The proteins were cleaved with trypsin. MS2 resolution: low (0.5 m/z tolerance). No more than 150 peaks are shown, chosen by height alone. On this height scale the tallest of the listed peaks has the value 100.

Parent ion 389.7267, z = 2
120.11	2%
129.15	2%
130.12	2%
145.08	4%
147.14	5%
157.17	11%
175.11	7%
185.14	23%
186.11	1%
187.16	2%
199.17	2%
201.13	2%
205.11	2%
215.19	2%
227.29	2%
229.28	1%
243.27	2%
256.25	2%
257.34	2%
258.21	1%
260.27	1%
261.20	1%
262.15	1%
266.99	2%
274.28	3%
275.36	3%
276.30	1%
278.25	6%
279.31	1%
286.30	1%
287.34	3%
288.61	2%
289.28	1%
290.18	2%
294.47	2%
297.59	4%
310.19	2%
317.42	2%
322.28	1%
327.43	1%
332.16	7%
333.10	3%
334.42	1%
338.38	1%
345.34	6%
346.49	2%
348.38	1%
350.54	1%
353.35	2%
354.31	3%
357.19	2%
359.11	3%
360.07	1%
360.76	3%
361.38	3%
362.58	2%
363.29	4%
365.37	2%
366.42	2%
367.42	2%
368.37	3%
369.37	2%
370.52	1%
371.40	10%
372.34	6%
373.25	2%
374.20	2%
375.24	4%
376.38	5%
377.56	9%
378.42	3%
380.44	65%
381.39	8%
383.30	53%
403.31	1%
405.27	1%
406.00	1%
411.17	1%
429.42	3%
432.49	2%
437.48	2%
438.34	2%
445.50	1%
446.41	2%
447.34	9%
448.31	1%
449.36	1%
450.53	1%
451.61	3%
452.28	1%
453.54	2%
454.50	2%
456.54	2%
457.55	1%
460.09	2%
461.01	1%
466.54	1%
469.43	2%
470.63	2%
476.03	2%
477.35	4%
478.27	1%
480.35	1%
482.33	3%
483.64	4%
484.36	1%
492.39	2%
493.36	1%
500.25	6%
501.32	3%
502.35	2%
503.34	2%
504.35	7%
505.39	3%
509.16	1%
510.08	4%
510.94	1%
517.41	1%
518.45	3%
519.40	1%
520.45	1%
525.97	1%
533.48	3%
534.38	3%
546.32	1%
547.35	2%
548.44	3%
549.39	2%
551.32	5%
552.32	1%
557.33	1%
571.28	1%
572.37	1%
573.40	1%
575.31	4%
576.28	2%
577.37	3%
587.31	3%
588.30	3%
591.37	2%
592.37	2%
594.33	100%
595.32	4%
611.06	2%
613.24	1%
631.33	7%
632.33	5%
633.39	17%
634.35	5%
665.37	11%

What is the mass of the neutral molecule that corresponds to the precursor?
777.439 Da. Working: subtract the proton mass 1.00728 from the m/z, then multiply by 2.

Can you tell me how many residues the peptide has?
The peptide has 8 residues.

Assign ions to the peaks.
y1 147.14 | y5 447.34 | y6 594.33 | y7 665.37 | b2 185.14 | b3 332.16 | b5 504.35 | b6 575.31 | y1-H2O 129.15 | y1-NH3 130.12 | y2-NH3 187.16 | a2 157.17 | p-H2O++ 380.44 | y5 iso1 448.31 | b5 iso1 505.39 | y6 iso1 595.32

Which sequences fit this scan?
1. IAFATAGK (confident, 99%)

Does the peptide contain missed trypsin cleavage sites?
There are none.

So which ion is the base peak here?
The ion at m/z 594.33 is y6, corresponding to the last 6 residues (FATAGK), charge 1+.

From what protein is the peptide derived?
Testis-expressed sequence 2 protein (CGI_10025607, K1RZX4), residues 450 to 457; number of other genes with the same peptide: 1.